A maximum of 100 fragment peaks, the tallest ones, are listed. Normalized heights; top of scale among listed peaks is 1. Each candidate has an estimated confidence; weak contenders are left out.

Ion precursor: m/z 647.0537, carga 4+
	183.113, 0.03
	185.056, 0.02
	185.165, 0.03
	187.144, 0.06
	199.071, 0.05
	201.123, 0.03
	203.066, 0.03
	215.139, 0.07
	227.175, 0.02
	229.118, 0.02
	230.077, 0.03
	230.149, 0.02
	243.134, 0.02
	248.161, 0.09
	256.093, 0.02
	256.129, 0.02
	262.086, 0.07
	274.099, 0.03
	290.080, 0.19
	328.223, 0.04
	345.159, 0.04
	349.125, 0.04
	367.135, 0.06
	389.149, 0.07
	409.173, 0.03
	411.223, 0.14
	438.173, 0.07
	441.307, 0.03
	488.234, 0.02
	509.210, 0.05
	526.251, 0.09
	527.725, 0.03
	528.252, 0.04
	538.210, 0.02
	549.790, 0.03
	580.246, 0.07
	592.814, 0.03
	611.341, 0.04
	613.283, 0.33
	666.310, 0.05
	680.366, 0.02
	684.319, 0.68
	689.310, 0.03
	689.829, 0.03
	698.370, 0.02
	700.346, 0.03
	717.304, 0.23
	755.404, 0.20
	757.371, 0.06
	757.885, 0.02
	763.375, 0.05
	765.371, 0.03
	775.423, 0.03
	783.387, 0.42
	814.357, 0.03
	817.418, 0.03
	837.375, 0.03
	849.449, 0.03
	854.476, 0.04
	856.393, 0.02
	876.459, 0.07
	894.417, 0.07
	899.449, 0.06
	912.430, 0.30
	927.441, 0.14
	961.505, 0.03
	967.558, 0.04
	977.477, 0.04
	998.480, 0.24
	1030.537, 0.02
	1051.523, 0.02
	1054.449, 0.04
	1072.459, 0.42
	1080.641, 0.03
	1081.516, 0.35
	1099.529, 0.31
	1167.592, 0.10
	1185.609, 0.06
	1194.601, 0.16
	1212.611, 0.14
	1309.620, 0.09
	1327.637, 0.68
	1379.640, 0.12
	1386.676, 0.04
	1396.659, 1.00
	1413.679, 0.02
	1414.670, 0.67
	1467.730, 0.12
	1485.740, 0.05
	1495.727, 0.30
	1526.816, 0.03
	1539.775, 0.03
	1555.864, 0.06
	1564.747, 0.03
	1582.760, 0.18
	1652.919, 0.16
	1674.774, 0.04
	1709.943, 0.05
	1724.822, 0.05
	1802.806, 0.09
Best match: NDHAAAHPLATLDSVC[Carbamidomethyl]EVASDYTK
Reliability: very high
Molecular formula: C109H169N31O40S | Intensity explained: 78% | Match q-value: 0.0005 | Protein match: Spectrin beta chain (NEMVEDRAFT_v1g165235, A7S1C0) | Order taken from the database: N1-D2, T23-K24
Peak identities: internal DS-H2O at 185.056 | internal TL-CO at 187.144 | internal LD-CO at 201.123 | internal DS at 203.066 | internal TL at 215.139 | internal LD at 229.118 | b2 at 230.077 | y2-H2O at 230.149 | y2 at 248.161 | internal C[Carbamidomethyl]E-CO at 262.086 | internal C[Carbamidomethyl]E at 290.080 | b3-H2O at 349.125 | b3 at 367.135 | internal VC[Carbamidomethyl]E at 389.149 | y3 at 411.223 | b4 at 438.173 | b5 at 509.210 | y4 at 526.251 | y9-H2O(2+) at 527.725 | b6 at 580.246 | internal PLATLD at 611.341 | y5 at 613.283 | y6-H2O at 666.310 | y6 at 684.319 | a7 at 689.310 | b7 at 717.304 | b15(2+) at 757.371 | y7-H2O at 765.371 | y7 at 783.387 | b8 at 814.357 | y8-H2O at 894.417 | a9 at 899.449 | y8 at 912.430 | b9 at 927.441 | b10 at 998.480 | y9-H2O at 1054.449 | y9 at 1072.459 | b11-H2O at 1081.516 | b11 at 1099.529 | b12-H2O at 1194.601 | b12 at 1212.611 | b13-H2O at 1309.620 | b13 at 1327.637 | a14 at 1386.676 | b14-H2O at 1396.659 | b14 at 1414.670 | b15-H2O at 1495.727 | b17 at 1802.806

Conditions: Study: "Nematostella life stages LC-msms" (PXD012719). Species of origin: Nematostella vectensis. The digesting enzyme was trypsin. Data acquired on Q Exactive. Where isotope peaks gave a fragment's charge, it was converted to its singly charged m/z.